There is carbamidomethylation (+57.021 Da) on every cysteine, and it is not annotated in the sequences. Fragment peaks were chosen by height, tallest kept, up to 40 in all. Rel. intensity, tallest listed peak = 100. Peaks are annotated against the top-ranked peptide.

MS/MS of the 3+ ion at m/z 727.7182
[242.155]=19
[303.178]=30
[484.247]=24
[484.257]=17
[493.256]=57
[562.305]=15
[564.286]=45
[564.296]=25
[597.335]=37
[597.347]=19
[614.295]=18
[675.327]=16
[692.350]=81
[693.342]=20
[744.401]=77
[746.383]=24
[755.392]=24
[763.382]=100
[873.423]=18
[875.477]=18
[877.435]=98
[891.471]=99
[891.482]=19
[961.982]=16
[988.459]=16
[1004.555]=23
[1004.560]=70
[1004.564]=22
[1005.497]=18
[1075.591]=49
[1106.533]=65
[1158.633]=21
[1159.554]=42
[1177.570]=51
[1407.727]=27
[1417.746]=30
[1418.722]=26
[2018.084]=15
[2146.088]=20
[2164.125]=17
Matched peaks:
303.178,y2
493.256,y3
564.286,y4
692.350,y5
763.382,y6
877.435,y7
1005.497,y8
1106.533,y9
1177.570,y10
484.247,b4
597.335,b5
744.401,b6
891.471,b7
1004.555,b8
1075.591,b9
1418.722,b12
675.327,y5-NH3
988.459,y8-NH3
1159.554,y10-H2O
961.982,y16-NH3 2+
1158.633,b10-H2O
Putative peptide: IQNQLFFIATQNAQAW[Trp->Kynurenin]QR
ID confidence: probable, 90%
Precursor mass error: +9.2 ppm; Explained intensity: 69%; Backbone bonds with an ion: 13 of 17; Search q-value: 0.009; Measured neutral mass: 2180.133 Da

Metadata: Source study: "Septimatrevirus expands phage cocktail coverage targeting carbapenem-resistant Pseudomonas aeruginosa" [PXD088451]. Digestion enzyme: trypsin. Instrument = timsTOF HT.